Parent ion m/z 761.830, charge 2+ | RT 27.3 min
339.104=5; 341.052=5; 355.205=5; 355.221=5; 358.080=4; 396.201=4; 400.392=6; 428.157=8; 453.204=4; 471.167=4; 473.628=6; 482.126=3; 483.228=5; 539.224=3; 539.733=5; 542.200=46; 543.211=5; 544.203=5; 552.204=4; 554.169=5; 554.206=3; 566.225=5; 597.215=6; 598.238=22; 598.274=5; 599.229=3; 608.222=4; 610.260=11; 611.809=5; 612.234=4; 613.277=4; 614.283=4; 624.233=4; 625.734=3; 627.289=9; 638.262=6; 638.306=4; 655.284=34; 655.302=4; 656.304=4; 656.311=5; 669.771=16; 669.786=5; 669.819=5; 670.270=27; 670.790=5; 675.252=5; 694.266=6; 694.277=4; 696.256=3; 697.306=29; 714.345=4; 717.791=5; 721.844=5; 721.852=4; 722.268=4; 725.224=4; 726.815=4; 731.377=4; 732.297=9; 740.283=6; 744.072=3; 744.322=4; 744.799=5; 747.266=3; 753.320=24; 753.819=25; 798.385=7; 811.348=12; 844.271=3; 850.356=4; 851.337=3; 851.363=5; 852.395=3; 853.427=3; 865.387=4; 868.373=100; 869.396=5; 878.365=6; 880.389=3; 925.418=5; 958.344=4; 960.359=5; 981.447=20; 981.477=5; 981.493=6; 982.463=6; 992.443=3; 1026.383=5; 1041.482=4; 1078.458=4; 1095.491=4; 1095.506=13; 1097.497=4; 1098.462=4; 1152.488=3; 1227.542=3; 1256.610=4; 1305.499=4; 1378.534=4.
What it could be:
  ALY[Phospho]NIGNVY[Phospho]HAK | more likely than not
  ALY[Phospho]NLGNVY[Phospho]HAK | less likely
Neutral mass: 1521.645 Da
Matched peaks, assuming the first: 355.205 (y3), 598.238 (y4), 697.306 (y5), 811.348 (y6), 868.373 (y7), 981.447 (y8), 1095.491 (y9), 669.771 (y10^2), 428.157 (b3), 542.200 (b4), 655.284 (b5), 925.418 (b8), 1305.499 (b10), 851.337 (y7-NH3), 1078.458 (y9-NH3), 539.733 (y9-NH3^2), 717.791 (y11-NH3^2), 638.262 (b5-NH3), 627.289 (a5), 753.320 (p-NH3^2), 358.080 (Y[Phospho]N internal), 753.819 (p-NH3^2 iso1)

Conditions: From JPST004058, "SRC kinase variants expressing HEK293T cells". Derived from Homo sapiens. Sample conditions: strain: HEK293T; material: cell lysate; extract: TiO2 phosphopeptide enrichment. Digestion: trypsin.